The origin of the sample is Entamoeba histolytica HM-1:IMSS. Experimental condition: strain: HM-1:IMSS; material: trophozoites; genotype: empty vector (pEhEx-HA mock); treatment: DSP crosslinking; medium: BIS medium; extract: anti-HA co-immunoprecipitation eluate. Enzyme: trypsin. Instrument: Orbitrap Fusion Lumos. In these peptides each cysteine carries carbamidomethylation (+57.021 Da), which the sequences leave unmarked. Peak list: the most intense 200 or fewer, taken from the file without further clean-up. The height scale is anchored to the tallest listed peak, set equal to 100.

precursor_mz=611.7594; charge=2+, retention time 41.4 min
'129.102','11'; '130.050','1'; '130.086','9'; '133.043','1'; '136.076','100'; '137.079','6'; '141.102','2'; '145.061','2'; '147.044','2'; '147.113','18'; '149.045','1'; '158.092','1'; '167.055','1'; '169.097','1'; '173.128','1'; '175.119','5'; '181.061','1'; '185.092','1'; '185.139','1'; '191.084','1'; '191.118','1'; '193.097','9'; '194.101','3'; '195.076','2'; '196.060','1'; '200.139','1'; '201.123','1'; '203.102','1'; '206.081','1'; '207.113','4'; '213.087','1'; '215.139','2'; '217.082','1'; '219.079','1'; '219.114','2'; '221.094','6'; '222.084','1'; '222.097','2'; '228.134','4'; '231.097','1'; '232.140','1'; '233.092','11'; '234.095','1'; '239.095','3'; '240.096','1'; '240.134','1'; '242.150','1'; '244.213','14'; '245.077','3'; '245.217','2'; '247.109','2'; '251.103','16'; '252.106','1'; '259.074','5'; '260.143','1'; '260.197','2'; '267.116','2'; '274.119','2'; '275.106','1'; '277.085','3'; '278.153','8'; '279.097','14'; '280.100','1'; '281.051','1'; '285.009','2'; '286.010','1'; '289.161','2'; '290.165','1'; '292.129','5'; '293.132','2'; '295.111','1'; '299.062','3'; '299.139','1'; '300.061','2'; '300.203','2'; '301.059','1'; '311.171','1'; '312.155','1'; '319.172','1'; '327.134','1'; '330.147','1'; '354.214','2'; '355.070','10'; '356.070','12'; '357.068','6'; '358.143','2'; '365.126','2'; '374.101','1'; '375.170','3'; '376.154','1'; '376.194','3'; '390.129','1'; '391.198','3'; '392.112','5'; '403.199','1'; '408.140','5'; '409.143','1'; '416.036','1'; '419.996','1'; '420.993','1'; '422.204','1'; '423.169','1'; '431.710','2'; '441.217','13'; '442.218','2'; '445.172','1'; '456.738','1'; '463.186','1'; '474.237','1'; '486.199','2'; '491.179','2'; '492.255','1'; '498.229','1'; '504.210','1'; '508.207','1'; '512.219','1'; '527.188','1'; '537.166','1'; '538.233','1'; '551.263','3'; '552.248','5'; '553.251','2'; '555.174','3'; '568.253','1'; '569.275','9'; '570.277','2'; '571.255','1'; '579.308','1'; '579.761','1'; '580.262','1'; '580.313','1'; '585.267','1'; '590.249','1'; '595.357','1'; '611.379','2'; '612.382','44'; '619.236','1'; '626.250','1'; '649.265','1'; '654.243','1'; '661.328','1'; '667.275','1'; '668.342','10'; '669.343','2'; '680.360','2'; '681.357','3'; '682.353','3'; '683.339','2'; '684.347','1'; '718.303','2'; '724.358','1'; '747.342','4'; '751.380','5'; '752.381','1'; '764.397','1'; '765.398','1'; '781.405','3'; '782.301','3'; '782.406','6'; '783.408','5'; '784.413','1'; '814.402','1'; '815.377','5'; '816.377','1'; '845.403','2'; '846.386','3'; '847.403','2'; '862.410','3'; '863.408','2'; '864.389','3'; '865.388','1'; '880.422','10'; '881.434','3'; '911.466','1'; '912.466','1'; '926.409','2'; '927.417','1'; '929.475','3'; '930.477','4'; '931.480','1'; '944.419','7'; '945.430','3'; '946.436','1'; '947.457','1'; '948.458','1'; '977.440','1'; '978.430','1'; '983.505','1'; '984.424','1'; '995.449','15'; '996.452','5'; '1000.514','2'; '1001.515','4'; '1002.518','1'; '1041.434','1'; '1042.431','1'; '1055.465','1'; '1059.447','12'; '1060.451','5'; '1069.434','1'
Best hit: YDEM[Oxidation]VQYMK
Estimated confidence: confident, 99%
Chemical formula: C53H79N11O18S2; Mass error: -0.3 ppm; Explained intensity: 56%; Cleavages seen: 8 of 8; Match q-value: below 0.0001; Protein match: 14-3-3 protein 3 (EHI_006810, P42650); Organism: Entamoeba histolytica; Order taken from the database: none
Peaks accounted for: 129.102 y1-H2O, 130.086 y1-NH3, 136.076 imm Y, 137.079 imm Y isotope, 147.113 y1, 200.139 int. VQ-CO, 217.082 int. DE-CO, 219.114 int. M[Oxidation]V-CO, 228.134 int. VQ, 245.077 int. DE, 247.109 int. M[Oxidation]V, 251.103 a2, 252.106 a2 isotope, 259.074 int. EM[Oxidation]-H2O, 260.143 y2-H2O, 267.116 int. YM-CO, 277.085 int. EM[Oxidation], 278.153 y2, 279.097 b2, 280.100 b2 isotope, 292.129 int. QY, 293.132 int. QY isotope, 295.111 int. YM, 358.143 int. EM[Oxidation]V-H2O, 374.101 int. DEM[Oxidation]-H2O, 375.170 int. M[Oxidation]VQ, 376.154 int. EM[Oxidation]V, 390.129 b3-H2O, 391.198 int. VQY, 392.112 int. DEM[Oxidation], 408.140 b3, 409.143 b3 isotope, 423.169 int. QYM, 441.217 y3, 442.218 y3 isotope, 491.179 b4-CH4SO, 504.210 int. EM[Oxidation]VQ, 537.166 b4-H2O, 538.233 int. M[Oxidation]VQY, 551.263 y4-H2O, 552.248 y4-NH3, 553.251 y4-NH3 isotope, 555.174 b4, 569.275 y4, 570.277 y4 isotope, 579.761 parent-CH4SO++, 580.262 parent-CH4SO++ isotope, 590.249 b5-CH4SO, 626.250 a5, 654.243 b5, 668.342 y5, 669.343 y5 isotope, 718.303 b6-CH4SO, 751.380 y6-CH4SO, 752.381 y6-CH4SO isotope, 782.301 b6, 815.377 y6, 816.377 y6 isotope, 880.422 y7-CH4SO, 926.409 y7-H2O, 927.417 y7-H2O isotope, 944.419 y7, 945.430 y7 isotope, 946.436 y7 2nd isotope, 995.449 y8-CH4SO, 996.452 y8-CH4SO isotope, 1041.434 y8-H2O, 1042.431 y8-H2O isotope, 1059.447 y8, 1060.451 y8 isotope